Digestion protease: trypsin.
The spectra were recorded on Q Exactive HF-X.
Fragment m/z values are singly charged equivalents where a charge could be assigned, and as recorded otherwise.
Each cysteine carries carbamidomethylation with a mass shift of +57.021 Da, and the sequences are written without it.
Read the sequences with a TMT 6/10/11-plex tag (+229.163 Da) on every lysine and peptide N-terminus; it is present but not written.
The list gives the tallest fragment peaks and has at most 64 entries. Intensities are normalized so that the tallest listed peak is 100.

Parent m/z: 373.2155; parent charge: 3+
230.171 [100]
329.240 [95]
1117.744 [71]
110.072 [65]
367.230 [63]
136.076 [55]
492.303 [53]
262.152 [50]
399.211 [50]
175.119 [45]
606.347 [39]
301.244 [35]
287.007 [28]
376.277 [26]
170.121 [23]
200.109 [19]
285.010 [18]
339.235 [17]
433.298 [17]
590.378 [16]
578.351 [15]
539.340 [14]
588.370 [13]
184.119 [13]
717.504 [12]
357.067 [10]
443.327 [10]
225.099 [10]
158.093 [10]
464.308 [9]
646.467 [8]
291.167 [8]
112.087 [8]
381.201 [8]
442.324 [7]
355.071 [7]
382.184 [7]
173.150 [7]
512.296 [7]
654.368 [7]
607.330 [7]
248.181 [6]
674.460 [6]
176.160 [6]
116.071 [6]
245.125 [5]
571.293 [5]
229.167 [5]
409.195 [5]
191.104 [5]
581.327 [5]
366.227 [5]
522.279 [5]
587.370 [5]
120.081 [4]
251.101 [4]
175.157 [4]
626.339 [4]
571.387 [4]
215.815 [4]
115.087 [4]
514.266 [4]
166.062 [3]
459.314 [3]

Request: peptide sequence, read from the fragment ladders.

Charge 3+ and m/z 373.2155 put the neutral mass of the precursor at 1116.625 Da.

y ladder, starting at 19.018 for water plus a proton, read from the C-terminus:
y1 175.119: +156.101 = R
y2 262.152: +87.033 = S
y3 399.211: +137.059 = H
y4 512.296: +113.085 = L/I
y5 626.339: +114.043 = N
What remains between the final y ion and the whole peptide (MH+)? 491.29 = possibly V + Y, after taking off the terminal +229.16 (order not shown)

For the b series, read from the N-terminus and start from a proton (1.007):
b1 329.240: +328.233 = V with the terminal +229.16
b2 492.303: +163.063 = Y
b3 606.347: +114.044 = N

For the matched peptide, VYNIHSR, the calculated mass is 1116.624 Da. These steps cannot tell L from I.

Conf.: 0.99
Peak annotations:
imm. H	110.072
imm. R-NH3	112.087
imm. Y	136.076
y_1-NH3	158.093
y_1	175.119
y_3-H2O^2	191.104
y_3^2	200.109
HS internal	225.099
whole tag	230.171
y_2-NH3	245.125
y_2	262.152
a_1	301.244
b_1	329.240
y_3-H2O	381.201
y_3-NH3	382.184
y_3	399.211
a_2	464.308
b_2	492.303
y_4	512.296
a_3	578.351
b_3	606.347
y_5	626.339